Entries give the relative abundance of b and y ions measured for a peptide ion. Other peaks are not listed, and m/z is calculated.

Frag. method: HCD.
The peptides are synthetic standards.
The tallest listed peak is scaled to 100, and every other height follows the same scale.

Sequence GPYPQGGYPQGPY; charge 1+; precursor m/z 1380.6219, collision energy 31
'155.081','5' = b2;
'279.134','9' = y2;
'318.145','7' = b3;
'336.155','20' = y3;
'415.198','2' = b4;
'464.214','4' = y4;
'543.256','10' = b5;
'561.267','100' = y5;
'600.278','8' = b6;
'657.299','9' = b7;
'724.330','12' = y6;
'820.362','23' = b8;
'838.373','2' = y8;
'917.415','2' = b9;
'1045.474','5' = b10;
'1063.484','21' = y10;
'1102.495','3' = b11;
'1226.548','2' = y11

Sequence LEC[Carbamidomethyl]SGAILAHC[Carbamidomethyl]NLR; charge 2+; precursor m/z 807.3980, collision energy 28
'403.165','14' = b3;
'562.277','29' = y4;
'606.319','14' = y11²⁺;
'618.255','29' = b6;
'686.335','86' = y12²⁺;
'699.336','57' = y5;
'731.339','14' = b7;
'750.856','29' = y13²⁺;
'770.373','71' = y6;
'883.457','100' = y7;
'996.541','43' = y8;
'1124.599','29' = y10;
'1211.631','29' = y11

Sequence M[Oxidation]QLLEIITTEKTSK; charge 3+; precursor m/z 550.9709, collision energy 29
'147.113','12' = y1;
'234.145','6' = y2;
'276.101','24' = b2;
'335.193','8' = y3;
'347.193','6' = y6²⁺;
'389.185','21' = b3;
'397.716','26' = y7²⁺;
'454.258','12' = y8²⁺;
'463.287','10' = y4;
'502.269','12' = b4;
'510.800','13' = y9²⁺;
'575.322','18' = y10²⁺;
'592.330','15' = y5;
'631.312','39' = b5;
'631.864','33' = y11²⁺;
'688.406','19' = y12²⁺;
'693.378','35' = y6;
'744.396','36' = b6;
'752.435','2' = y13²⁺;
'794.425','100' = y7;
'907.509','29' = y8;
'1020.594','10' = y9;
'1149.636','5' = y10

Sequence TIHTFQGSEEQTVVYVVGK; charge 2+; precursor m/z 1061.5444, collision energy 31
'147.113','6' = y1;
'204.134','64' = y2;
'303.203','73' = y3;
'352.198','100' = b3;
'402.271','42' = y4;
'453.246','39' = b4;
'565.334','67' = y5;
'600.314','12' = b5;
'629.789','6' = b11²⁺;
'664.403','39' = y6;
'680.312','27' = b12²⁺;
'728.373','36' = b6;
'729.847','21' = b13²⁺;
'763.471','6' = y7;
'779.381','27' = b14²⁺;
'785.394','9' = b7;
'860.912','15' = b15²⁺;
'864.519','6' = y8;
'954.479','94' = y17²⁺;
'1001.469','9' = b9;
'1130.511','18' = b10;
'1258.570','6' = b11;
'1359.618','9' = b12;
'1394.716','33' = y13;
'1458.686','9' = b13;
'1522.775','12' = y14;
'1557.754','21' = b14;
'1669.843','18' = y15

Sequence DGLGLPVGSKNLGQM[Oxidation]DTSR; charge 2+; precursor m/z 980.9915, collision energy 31
'173.056','2' = b2;
'175.119','7' = y1;
'262.151','4' = y2;
'286.140','32' = b3;
'343.161','96' = b4;
'363.199','30' = y3;
'456.245','20' = b5;
'478.226','7' = y4;
'553.298','5' = b6;
'625.261','4' = y5;
'626.801','1' = y11²⁺;
'652.366','3' = b7;
'655.312','10' = y12²⁺;
'704.846','4' = y13²⁺;
'709.388','1' = b8;
'753.372','100' = y14²⁺;
'796.420','2' = b9;
'809.914','7' = y15²⁺;
'810.341','16' = y7;
'838.425','10' = y16²⁺;
'894.967','2' = y17²⁺;
'923.478','17' = y18²⁺;
'1037.468','17' = y9;
'1151.642','3' = b12;
'1165.563','6' = y10;
'1252.595','7' = y11;
'1309.616','20' = y12;
'1408.685','5' = y13;
'1505.738','44' = y14;
'1598.784','1' = b16

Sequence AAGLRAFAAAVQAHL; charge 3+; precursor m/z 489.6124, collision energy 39
'132.102','2' = y1;
'143.081','32' = b2;
'200.103','7' = b3;
'269.161','100' = y2;
'284.166','3' = y5²⁺;
'313.187','3' = b4;
'340.198','30' = y3;
'344.200','4' = b7²⁺;
'379.719','6' = b8²⁺;
'468.257','16' = y4;
'469.288','11' = b5;
'540.325','9' = b6;
'567.325','15' = y5;
'638.362','11' = y6;
'662.878','3' = y13²⁺;
'687.394','30' = b7;
'698.396','2' = y14²⁺;
'709.399','5' = y7;
'758.431','40' = b8;
'780.436','1' = y8;
'829.468','24' = b9;
'900.505','9' = b10;
'1127.632','3' = b12

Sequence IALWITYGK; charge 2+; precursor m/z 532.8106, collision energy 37
'147.113','15' = y1;
'185.128','100' = b2;
'204.134','52' = y2;
'298.213','10' = b3;
'367.198','70' = y3;
'468.245','96' = y4;
'484.292','8' = b4;
'581.329','73' = y5;
'767.409','54' = y6;
'880.493','25' = y7;
'951.530','23' = y8

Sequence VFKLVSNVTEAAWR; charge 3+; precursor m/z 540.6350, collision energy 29
'175.119','10' = y1;
'247.144','6' = b2;
'361.198','12' = y2;
'367.185','4' = y6²⁺;
'375.239','2' = b3;
'394.737','5' = b7²⁺;
'432.235','23' = y3;
'488.323','7' = b4;
'494.795','4' = b9²⁺;
'503.272','62' = y4;
'587.392','9' = b5;
'632.315','72' = y5;
'674.424','4' = b6;
'687.380','9' = y12²⁺;
'733.363','100' = y6;
'760.915','5' = y13²⁺;
'788.466','24' = b7;
'832.431','6' = y7;
'887.535','9' = b8;
'1033.506','2' = y9;
'1132.575','1' = y10

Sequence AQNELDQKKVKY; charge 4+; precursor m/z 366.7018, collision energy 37
'182.081','90' = y1;
'200.103','97' = b2;
'269.173','2' = y4²⁺;
'310.176','100' = y2;
'314.146','40' = b3;
'333.221','4' = y5²⁺;
'397.250','14' = y6²⁺;
'409.245','24' = y3;
'428.242','2' = b11³⁺;
'443.188','17' = b4;
'454.764','41' = y7²⁺;
'511.306','8' = y8²⁺;
'537.340','35' = y4;
'665.434','24' = y5;
'793.493','4' = y6;
'908.520','6' = y7